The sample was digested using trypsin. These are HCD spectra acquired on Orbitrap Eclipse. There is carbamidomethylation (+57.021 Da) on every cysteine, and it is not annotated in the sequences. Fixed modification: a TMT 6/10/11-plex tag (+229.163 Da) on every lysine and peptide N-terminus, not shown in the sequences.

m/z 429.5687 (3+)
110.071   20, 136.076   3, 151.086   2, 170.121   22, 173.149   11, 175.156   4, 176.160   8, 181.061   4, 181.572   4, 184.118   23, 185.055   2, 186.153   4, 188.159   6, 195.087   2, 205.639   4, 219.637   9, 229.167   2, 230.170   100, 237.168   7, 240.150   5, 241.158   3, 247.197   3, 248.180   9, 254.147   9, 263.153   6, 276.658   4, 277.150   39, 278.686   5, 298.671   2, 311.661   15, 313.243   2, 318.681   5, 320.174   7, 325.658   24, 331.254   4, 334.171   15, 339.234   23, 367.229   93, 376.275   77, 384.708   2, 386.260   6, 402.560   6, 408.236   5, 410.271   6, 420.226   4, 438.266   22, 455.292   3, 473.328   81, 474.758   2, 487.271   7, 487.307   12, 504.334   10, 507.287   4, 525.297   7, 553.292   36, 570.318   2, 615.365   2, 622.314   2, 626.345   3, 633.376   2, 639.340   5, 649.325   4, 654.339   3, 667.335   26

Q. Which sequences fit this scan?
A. HADNM(+15.99)PK
Match probability: 0.99

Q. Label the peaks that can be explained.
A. H immonium (110.071) | b(1)²⁺ (184.118) | b(2)²⁺ (219.637) | whole tag (230.170) | y(2)²⁺ (237.168) | b(3)²⁺ (277.150) | b(4)-NH3²⁺ (325.658) | b(4)²⁺ (334.171) | a(1) (339.234) | b(1) (367.229) | y(1) (376.275) | precursor-CH4SO³⁺ (408.236) | a(2) (410.271) | b(2) (438.266) | y(2) (473.328) | a(3) (525.297) | b(3) (553.292) | a(4) (639.340) | b(4)-H2O (649.325) | b(4) (667.335)

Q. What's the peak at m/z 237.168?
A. The peak at m/z 237.168 is assigned to y(2)²⁺, which represents the last 2 residues (PK), charge 2+.

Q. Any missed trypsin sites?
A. Missed cleavages: none.